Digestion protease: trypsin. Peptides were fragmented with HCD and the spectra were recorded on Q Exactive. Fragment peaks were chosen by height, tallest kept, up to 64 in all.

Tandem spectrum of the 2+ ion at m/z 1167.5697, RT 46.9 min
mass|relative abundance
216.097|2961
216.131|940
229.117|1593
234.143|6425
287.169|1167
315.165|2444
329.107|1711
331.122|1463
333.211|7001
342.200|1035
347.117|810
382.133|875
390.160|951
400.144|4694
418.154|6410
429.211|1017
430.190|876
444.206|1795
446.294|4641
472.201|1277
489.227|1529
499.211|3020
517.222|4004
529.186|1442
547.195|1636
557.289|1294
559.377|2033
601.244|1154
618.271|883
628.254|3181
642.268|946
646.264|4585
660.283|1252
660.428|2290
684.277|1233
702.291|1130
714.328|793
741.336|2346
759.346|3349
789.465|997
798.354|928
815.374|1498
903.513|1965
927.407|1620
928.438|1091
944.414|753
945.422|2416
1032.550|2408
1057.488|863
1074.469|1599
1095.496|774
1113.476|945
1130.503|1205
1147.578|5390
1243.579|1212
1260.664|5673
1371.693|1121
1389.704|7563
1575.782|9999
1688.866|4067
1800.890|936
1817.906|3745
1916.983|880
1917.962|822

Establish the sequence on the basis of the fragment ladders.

Precursor neutral mass is 2333.125 Da (m/z 1167.5697, charge state 2+).

Starting from water plus a proton (19.018), the y series reads from the C-terminus:
y2 234.143: +215.125 = a gap (could be K + S, in either order)
y3 333.211: +99.068 = V
y4 446.294: +113.083 = L/I
y5 559.377: +113.083 = L/I
y6 660.428: +101.051 = T
y7 789.465: +129.037 = E
y8 903.513: +114.048 = N
y9 1032.550: +129.037 = E
y10 1147.578: +115.028 = D
y11 1260.664: +113.086 = L/I
y12 1389.704: +129.040 = E
y13 1575.782: +186.078 = W
y14 1688.866: +113.084 = L/I
y15 1817.906: +129.040 = E
y16 1916.983: +99.077 = V
The last y ion falls 417.15 short of MH+, which corresponds to a gap, not read here

Starting from a proton (1.007), the b series reads from the N-terminus:
b ion 347.117: +346.110 = a gap (could be C(+57.02) + W, in either order)
b ion 418.154: +71.037 = A
b ion 517.222: +99.068 = V
b ion 646.264: +129.042 = E
b ion 759.346: +113.082 = L/I
b ion 945.422: +186.076 = W
b ion 1074.469: +129.047 = E

Partial sequence: (346.110 Da)AVELWELDENETLLV(215.125 Da). Leu and Ile weigh the same, so both are written L.

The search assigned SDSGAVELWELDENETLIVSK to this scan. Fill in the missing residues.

The gap of 346.110 is SDSG, calculated 346.112.
The gap of 215.125 is SK, calculated 215.127.
The whole peptide comes to 2333.127 Da, against 2333.125 measured.

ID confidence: near certain, 99%
Marked peaks:
y2: 234.143
y3: 333.211
y4: 446.294
y5: 559.377
y6: 660.428
y7: 789.465
y8: 903.513
y9: 1032.550
y10: 1147.578
y11: 1260.664
y12: 1389.704
y13: 1575.782
y14: 1688.866
y15: 1817.906
y16: 1916.983
b4: 347.117
b5: 418.154
b6: 517.222
b7: 646.264
b8: 759.346
b9: 945.422
b10: 1074.469
y2-H2O: 216.131
y12-H2O: 1371.693
y15-NH3: 1800.890
b4-H2O: 329.107
b5-H2O: 400.144
b6-H2O: 499.211
b7-H2O: 628.254
b8-H2O: 741.336
b9-H2O: 927.407
a5: 390.160
a6: 489.227
a7: 618.271
internal-SGA: 216.097
internal-VE: 229.117
internal-SGAV: 315.165
internal-DSGA: 331.122
internal-VEL: 342.200
internal-ELW: 429.211
internal-LDEN: 472.201